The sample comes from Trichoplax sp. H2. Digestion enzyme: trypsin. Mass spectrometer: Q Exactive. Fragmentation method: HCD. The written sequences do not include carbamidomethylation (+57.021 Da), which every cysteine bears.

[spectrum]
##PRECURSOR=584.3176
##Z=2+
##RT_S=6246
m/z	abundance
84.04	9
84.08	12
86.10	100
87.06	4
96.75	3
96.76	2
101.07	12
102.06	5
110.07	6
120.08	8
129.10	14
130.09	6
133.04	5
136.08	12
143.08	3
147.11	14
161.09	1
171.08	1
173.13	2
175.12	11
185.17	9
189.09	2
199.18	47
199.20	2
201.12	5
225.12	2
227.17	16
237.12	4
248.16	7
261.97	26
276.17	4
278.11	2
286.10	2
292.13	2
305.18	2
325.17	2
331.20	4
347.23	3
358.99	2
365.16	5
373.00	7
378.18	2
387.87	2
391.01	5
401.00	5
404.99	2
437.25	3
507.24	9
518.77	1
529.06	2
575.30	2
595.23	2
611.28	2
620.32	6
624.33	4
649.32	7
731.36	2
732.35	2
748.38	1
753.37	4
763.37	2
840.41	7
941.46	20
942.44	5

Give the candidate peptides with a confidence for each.
#1 LLTSENYVTK 0.99

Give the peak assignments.
  86.10 L/I immonium
  199.18 a2
  941.46 y8
  227.17 b2
  147.11 y1
  129.10 y1-H2O
  84.08 K-NH3 immonium
  136.08 Y immonium
  84.04 E-H2O immonium
  840.41 y7
  248.16 y2
  130.09 y1-NH3
  201.12 internal VT
  102.06 E immonium
  87.06 N immonium
  624.33 y5
  753.37 y6
  347.23 y3
  189.09 internal TS
  173.13 internal VT-CO
  278.11 internal NY
  518.77 y9-H2O 2+
  171.08 internal TS-H2O
  161.09 internal TS-CO

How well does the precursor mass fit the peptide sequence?
Theoretical m/z 584.3164; mass error +2.0 ppm.

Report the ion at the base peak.
m/z 86.10, ion L/I immonium, the immonium ion of leucine or isoleucine.